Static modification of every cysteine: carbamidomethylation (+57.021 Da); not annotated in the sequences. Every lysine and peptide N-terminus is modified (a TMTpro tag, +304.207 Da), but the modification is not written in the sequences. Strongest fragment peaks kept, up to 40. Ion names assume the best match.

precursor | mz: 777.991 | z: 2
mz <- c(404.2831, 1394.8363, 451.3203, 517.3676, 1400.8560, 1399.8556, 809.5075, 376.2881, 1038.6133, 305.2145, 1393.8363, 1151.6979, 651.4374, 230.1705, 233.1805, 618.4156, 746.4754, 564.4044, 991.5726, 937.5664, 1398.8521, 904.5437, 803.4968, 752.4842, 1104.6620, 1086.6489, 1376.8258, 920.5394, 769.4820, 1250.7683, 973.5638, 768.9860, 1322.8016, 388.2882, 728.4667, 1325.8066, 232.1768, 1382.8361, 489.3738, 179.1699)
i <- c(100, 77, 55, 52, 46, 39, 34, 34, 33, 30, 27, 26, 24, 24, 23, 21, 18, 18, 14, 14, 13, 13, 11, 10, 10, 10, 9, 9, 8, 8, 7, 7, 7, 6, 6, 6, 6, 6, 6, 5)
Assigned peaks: 404.2831 b1, 451.3203 y1, 517.3676 b2, 809.5075 y5, 376.2881 a1, 1038.6133 y7, 305.2145 intact tag, 1151.6979 y8, 651.4374 y3, 618.4156 b3, 746.4754 b4, 564.4044 y2, 991.5726 b7, 937.5664 y6, 904.5437 b6, 803.4968 b5, 752.4842 y4, 1104.6620 b8, 1086.6489 b8-H2O, 920.5394 y6-NH3, 769.4820 p-NH3²⁺, 973.5638 b7-H2O, 768.9860 p-H2O²⁺, 728.4667 b4-H2O, 489.3738 a2
Potential peptides: {"VITQGTSLK": "99%"}
Mods: only the fixed ones; Theoretical neutral mass: 1553.9638 Da; Intensity explained: 65%; Bond coverage: 8 of 8; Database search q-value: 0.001; From protein: D-3-phosphoglycerate dehydrogenase (PHGDH, O43175); Location: 356-364; Taxon: Homo sapiens; Cleavage: one end was not made by the enzyme; Residues the ladder does not order: none

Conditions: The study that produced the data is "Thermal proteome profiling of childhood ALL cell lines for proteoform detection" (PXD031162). Source organism: Homo sapiens. Sample conditions: material: cells; health: childhood B cell precursor acute lymphoblastic leukemia; extract: soluble protein after heat treatment; fraction: 56. Enzyme: trypsin. The measurements used Q Exactive HF as the mass spectrometer and HCD for fragmentation.